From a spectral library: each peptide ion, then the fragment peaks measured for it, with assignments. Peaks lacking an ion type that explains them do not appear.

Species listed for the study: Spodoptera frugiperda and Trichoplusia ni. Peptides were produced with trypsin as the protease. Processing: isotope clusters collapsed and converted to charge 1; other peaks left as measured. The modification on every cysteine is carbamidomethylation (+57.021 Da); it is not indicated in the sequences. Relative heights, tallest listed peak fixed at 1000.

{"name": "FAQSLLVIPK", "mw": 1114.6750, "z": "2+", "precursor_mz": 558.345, "MZ": [120.0810, 129.1024, 130.0865, 147.1128, 173.1284, 183.1491, 185.1647, 191.1179, 200.1024, 201.1232, 211.1441, 213.1595, 216.0977, 219.1127, 226.1548, 227.1761, 244.1656, 296.1968, 314.2068, 326.2439, 329.1819, 347.1707, 357.2495, 413.2763, 442.2670, 456.3184, 569.4016, 682.4844, 769.5177, 879.5669], "relInt": [1000, 126, 53, 141, 43, 30, 73, 358, 48, 102, 44, 59, 41, 142, 105, 35, 675, 31, 182, 55, 40, 50, 151, 171, 45, 61, 60, 33, 87, 76], "ion": ["immonium F", "y1-H2O", "y1-NH3", "y1", "int SL-CO", "int IP-CO", "int LV-CO", "a2", "int AQ", "int SL", "int IP", "int LV", "int QS", "b2", "y2-H2O", "int LL", "y2", "int SLL-H2O", "int SLL", "int LLV", "int QSL", "b3", "y3", "int SLLV", "int QSLL", "y4", "y5", "y6", "y7", "y8-H2O"]}
Match confidence: 99%